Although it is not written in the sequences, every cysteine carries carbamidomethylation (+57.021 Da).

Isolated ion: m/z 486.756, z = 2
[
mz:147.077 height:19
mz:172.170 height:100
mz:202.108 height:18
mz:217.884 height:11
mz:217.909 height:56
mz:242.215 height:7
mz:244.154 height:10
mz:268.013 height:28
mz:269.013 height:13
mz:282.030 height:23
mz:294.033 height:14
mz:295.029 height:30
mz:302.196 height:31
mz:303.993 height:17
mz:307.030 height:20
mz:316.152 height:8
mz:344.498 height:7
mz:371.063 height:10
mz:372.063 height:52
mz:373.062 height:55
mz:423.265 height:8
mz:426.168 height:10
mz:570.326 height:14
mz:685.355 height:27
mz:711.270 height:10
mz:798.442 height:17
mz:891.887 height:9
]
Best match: SSLDFYLK
ID confidence: 90%
Modified residues: none
Monoisotopic mass: 971.4964 Da
Matched intensity: 14%
Bond coverage: 4 of 7
Observed mass: 971.497 Da
Order not fixed by the main ion series: Y6-K8
Annotated peaks: a2 at 147.077; y3 at 423.265; y4 at 570.326; y5 at 685.355; y6 at 798.442

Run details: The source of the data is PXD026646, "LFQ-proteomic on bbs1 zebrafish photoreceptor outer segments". The sample was sourced from Danio rerio. Study of the role of Bbs1/BBSome in zebrafish photoreceptor outer segment protein composition. Outer segments were mechanically isolated and sucrose-gradient enriched from adult (5 month) zygotic bbs1 mutants and wild-type sibling controls (4 pooled samples each) and analysed by label-free quantitative proteomics. Sample conditions: material: photoreceptor outer segments (retina); genotype: wild type sibling; time: adult, 5 months; extract: sucrose gradient enriched outer segments. Proteins were cut into peptides with trypsin. These are HCD spectra acquired on Q Exactive HF.